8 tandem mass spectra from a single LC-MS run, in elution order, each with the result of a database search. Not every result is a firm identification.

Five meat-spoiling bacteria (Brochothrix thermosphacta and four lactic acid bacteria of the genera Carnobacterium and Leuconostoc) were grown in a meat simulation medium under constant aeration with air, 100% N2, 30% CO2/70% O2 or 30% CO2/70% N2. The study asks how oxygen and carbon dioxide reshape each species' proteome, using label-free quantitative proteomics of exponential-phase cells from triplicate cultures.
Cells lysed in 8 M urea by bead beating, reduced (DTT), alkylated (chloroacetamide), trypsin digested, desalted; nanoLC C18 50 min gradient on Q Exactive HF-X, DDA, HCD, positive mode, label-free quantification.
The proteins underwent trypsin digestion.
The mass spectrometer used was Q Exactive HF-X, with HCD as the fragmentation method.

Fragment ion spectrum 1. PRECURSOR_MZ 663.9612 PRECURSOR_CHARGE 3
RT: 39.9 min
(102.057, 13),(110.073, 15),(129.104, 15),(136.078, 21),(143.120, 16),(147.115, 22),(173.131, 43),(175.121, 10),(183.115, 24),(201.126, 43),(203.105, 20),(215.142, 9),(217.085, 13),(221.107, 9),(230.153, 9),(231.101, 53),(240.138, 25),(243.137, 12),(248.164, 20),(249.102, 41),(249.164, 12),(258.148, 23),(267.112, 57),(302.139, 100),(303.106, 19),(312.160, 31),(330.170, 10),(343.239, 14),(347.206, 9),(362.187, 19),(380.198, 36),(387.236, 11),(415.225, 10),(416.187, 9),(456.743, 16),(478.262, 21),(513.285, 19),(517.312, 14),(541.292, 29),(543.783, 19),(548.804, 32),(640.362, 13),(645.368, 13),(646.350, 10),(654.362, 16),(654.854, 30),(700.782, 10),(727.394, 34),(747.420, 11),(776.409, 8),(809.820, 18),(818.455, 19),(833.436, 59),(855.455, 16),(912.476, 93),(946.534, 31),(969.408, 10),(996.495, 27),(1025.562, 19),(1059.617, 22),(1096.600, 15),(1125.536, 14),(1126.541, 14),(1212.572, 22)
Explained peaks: {"y1 +K": 147.115, "y7": 969.408, "y11++": 700.782, "y13++ +SM": 809.820, "b2 +LS": 201.126, "b3 +G": 258.148, "y1-H2O": 129.104, "b2-H2O": 183.115, "b3-H2O": 240.138, "a2": 173.131, "a3": 230.153, "immonium H": 110.073, "immonium Y": 136.078}
Peptide: LSGISMGC[+57.0215]DVC[+57.0215]YTNHM[+15.9949]K via the M+1 peak (prob. 80%)

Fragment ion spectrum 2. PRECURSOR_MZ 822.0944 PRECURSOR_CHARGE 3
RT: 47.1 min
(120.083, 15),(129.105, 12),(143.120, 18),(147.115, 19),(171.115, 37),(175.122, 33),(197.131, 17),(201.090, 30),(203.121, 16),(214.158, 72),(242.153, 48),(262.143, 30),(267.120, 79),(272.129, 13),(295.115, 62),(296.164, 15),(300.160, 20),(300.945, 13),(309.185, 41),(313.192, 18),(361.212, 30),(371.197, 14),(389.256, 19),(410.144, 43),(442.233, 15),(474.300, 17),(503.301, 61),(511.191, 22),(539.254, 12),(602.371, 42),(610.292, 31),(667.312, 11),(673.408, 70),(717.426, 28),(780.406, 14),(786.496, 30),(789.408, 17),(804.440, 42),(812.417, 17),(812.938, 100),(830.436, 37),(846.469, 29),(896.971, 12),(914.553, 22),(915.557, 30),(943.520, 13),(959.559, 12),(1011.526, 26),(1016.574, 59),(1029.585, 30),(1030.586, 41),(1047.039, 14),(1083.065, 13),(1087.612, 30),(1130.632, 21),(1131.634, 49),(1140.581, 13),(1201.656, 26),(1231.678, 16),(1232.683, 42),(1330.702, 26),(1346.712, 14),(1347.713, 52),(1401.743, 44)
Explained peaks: {"y1 +K": 147.115, "y8": 830.436, "y9 +L": 943.520, "y16++": 896.971, "y18++ +TQ": 1011.526, "y19++ +A": 1047.039, "b2 +VA": 171.115, "b3 +E": 300.160, "b4 +A": 371.197, "b5 +A": 442.233, "y1-H2O": 129.105, "a2": 143.120}
Peptide: VAEAATQENENIHLLPGDITAEK via the M+1 peak (prob. 90%)
Formula: C105H171N29O39

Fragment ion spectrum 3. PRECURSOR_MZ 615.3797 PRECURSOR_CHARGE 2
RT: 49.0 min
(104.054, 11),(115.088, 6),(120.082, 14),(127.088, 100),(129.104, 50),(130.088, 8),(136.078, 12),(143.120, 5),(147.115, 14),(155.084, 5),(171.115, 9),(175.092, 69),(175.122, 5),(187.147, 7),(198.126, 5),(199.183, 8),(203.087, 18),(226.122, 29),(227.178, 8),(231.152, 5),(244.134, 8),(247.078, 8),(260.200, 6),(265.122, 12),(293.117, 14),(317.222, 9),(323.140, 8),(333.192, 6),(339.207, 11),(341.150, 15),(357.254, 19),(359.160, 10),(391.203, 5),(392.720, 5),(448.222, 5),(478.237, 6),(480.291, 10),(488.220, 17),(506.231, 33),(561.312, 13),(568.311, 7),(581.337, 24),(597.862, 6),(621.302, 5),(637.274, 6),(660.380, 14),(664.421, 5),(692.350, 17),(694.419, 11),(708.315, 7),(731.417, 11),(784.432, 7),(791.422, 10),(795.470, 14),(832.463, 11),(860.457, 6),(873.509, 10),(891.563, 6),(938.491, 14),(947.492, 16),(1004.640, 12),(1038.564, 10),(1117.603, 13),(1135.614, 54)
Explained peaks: {"y1 +K": 147.115, "y2 +L": 260.200, "y3 +P": 357.254, "y6 +HGL": 664.421, "y9 +LVQ": 1004.640, "b2 +PQ": 226.122, "b3 +L": 339.207, "b8": 873.509, "y1-H2O": 129.104, "y1-NH3": 130.088, "a2": 198.126}
Peptide: PQLVQHGLPLK (prob. 90%)
Formula: C57H96N16O14

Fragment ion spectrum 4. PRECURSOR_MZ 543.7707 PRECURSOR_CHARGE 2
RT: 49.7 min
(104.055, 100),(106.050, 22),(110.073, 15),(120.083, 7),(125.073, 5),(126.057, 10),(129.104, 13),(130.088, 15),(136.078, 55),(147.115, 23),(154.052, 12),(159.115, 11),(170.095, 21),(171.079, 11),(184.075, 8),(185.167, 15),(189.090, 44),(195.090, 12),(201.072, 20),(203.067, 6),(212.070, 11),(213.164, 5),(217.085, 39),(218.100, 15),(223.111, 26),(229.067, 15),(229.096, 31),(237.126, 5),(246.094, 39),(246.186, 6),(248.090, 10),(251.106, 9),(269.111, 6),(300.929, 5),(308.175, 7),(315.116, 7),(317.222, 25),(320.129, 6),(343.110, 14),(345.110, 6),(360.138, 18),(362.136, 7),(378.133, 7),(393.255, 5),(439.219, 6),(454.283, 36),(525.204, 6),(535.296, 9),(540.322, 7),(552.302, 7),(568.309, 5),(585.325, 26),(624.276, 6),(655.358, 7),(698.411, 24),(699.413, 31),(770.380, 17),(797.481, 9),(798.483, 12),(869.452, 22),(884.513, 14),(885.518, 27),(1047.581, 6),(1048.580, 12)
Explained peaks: {"y1 +K": 147.115, "y2 +V": 246.186, "y3 +F": 393.255, "y4 +F": 540.322, "y5 +D": 655.358, "y6 +D": 770.380, "y7 +V": 869.452, "b2 +SE": 217.085, "y1-H2O": 129.104, "y1-NH3": 130.088, "a2": 189.090, "immonium F": 120.083}
Peptide: SEVDDFFVK via the M+1 peak (prob. 99%)
Formula: C50H72N10O17

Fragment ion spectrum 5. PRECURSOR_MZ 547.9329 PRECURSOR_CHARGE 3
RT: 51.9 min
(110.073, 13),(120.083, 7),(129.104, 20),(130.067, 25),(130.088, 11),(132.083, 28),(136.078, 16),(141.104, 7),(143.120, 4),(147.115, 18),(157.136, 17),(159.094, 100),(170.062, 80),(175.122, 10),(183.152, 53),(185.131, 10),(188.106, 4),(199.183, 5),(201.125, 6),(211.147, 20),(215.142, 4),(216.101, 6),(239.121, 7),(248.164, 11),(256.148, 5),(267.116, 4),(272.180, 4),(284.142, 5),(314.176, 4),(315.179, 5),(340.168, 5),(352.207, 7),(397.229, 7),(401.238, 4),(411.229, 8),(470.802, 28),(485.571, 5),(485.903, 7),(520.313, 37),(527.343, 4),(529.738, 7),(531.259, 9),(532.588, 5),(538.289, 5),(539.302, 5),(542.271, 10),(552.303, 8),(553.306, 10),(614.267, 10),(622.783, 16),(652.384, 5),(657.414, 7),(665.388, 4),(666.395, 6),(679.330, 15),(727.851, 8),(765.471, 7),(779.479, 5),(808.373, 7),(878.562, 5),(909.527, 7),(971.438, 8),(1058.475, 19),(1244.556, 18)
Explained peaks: {"y1 +K": 147.115, "y2 +T": 248.164, "y3 +Y": 411.229, "y4 +M": 542.271, "y5 +H": 679.330, "y5++": 340.168, "y6 +E": 808.373, "y7 +Y": 971.438, "y8 +S": 1058.475, "y8++": 529.738, "y9 +W": 1244.556, "y9++": 622.783, "y11++ +PI": 727.851, "y11+++": 485.571, "b2 +WP": 284.142, "b3 +I": 397.229, "y1-H2O": 129.104, "y1-NH3": 130.088, "y9-NH3++": 614.267, "a2": 256.148, "immonium H": 110.073, "immonium Y": 136.078, "immonium W": 159.094, "y11+++ isotope": 485.903}
Peptide: WPIWSYEHMYTK via the M+1 peak (prob. 99%)
Formula: C80H105N17O19S

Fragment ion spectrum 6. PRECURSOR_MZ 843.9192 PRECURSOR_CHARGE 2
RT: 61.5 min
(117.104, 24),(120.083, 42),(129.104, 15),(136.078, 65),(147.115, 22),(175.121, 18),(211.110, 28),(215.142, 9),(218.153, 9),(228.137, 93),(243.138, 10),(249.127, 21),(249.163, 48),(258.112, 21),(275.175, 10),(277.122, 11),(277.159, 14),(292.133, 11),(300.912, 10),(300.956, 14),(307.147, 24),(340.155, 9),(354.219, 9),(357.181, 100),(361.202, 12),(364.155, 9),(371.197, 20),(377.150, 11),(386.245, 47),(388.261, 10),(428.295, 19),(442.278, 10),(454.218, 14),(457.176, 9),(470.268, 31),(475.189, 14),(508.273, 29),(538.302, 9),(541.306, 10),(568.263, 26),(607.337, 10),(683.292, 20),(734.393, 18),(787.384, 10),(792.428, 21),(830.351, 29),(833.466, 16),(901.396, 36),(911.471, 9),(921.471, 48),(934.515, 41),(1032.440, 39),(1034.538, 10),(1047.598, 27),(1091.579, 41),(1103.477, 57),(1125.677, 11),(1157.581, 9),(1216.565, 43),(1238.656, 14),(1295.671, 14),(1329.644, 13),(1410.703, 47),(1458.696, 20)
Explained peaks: {"y1 +K": 147.115, "y2 +C[+57.0215]": 307.147, "y3 +F": 454.218, "y4 +N": 568.263, "y5 +D": 683.292, "y6 +F": 830.351, "y7 +A": 901.396, "y8 +M": 1032.440, "y9 +A": 1103.477, "y10 +L": 1216.565, "y11 +I": 1329.644, "y12 +E": 1458.696, "b2 +VQ": 228.137, "b3 +E": 357.181, "b4 +I": 470.268, "y1-H2O": 129.104, "b2-NH3": 211.110, "b3-NH3": 340.155, "EI-CO internal": 215.142, "EI internal": 243.138, "QE internal": 258.112, "QEI internal": 371.197, "FDN internal": 377.150, "immonium F": 120.083}
Peptide: VQEILAMAFDNFC[+57.0215]K via the M+1 peak (prob. 99%)
Formula: C75H116N18O22S2

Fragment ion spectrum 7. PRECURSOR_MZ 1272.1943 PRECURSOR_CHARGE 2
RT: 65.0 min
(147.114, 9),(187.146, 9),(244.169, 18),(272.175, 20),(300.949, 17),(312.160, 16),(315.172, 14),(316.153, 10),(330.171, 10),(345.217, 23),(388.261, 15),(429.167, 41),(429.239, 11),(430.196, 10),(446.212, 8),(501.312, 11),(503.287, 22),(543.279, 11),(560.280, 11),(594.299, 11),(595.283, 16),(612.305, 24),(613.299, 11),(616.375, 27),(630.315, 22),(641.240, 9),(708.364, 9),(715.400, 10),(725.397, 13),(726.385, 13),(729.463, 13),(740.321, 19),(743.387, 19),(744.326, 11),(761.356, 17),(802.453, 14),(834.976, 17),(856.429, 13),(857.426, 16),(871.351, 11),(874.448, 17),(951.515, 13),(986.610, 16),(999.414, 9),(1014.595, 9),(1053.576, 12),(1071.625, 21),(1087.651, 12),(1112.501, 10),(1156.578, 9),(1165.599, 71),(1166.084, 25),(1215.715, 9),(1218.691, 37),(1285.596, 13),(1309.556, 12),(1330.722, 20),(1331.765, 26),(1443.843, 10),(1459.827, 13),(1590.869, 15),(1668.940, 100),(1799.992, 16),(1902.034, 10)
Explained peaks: {"y1 +K": 147.114, "y3 +LQ": 388.261, "y4 +D": 503.287, "y5 +L": 616.375, "y6 +I": 729.463, "y9 +GSL": 986.610, "y10 +T": 1087.651, "y11 +Q": 1215.715, "y12 +D": 1330.722, "y13 +L": 1443.843, "y15 +PQ": 1668.940, "y15++": 834.976, "y16 +M": 1799.992, "b3 +ISE": 330.171, "b4 +V": 429.239, "b5 +N": 543.279, "b6 +S": 630.315, "b8 +LM": 874.448, "b3-H2O": 312.160, "b6-H2O": 612.305, "b6-NH3": 613.299, "b7-H2O": 725.397, "b7-NH3": 726.385, "b8-H2O": 856.429, "b8-NH3": 857.426, "NSL internal": 315.172, "SEV internal": 316.153, "SEVN internal": 430.196, "NSLM internal": 446.212}
Peptide: ISEVNSLMPQLDQTGSLILDLQK via the M+1 peak (prob. 99%)
Formula: C110H188N28O38S

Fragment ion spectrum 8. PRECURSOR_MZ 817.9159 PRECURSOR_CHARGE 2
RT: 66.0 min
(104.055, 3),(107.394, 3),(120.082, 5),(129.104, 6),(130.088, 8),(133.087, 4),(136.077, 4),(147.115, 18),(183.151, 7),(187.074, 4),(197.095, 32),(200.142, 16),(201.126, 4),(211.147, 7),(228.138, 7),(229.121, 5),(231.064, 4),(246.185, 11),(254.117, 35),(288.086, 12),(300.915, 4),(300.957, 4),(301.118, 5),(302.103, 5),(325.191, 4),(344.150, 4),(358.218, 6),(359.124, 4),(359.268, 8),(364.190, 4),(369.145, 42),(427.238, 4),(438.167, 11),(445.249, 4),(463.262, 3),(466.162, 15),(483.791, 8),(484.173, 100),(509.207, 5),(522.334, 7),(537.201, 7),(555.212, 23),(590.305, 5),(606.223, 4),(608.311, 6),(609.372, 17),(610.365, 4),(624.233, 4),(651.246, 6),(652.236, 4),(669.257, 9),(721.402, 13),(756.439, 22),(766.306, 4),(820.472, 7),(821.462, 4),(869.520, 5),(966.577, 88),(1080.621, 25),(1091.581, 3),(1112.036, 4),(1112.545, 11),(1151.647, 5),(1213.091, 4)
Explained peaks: {"y1 +K": 147.115, "y2 +V": 246.185, "y3 +L": 359.268, "y4 +Y": 522.334, "y5 +S": 609.372, "y6 +F": 756.439, "y7 +I": 869.520, "y8 +P": 966.577, "y8++": 483.791, "y9 +N": 1080.621, "y10 +A": 1151.647, "b2 +VN[-17.0265]": 197.095, "b3 +G": 254.117, "b4 +D": 369.145, "b5 +D": 484.173, "b6 +A": 555.212, "b7 +N": 669.257, "b8 +P": 766.306, "y1-H2O": 129.104, "y1-NH3": 130.088, "b5-H2O": 466.162, "b6-H2O": 537.201, "b7-H2O": 651.246, "b7-NH3": 652.236, "PI-CO internal": 183.151, "DA internal": 187.074, "PI internal": 211.147, "DD internal": 231.064, "GDD internal": 288.086, "DAN internal": 301.118, "DDA internal": 302.103, "NPI internal": 325.191, "PIF internal": 358.218, "GDDA internal": 359.124, "SYL internal": 364.190, "PIFS internal": 445.249, "SYLV internal": 463.262, "PIFSY internal": 608.311, "PIFSYL internal": 721.402, "immonium F": 120.082, "immonium Y": 136.077}
Peptide: VN[-17.0265]GDDANPIFSYLVK (prob. 75%)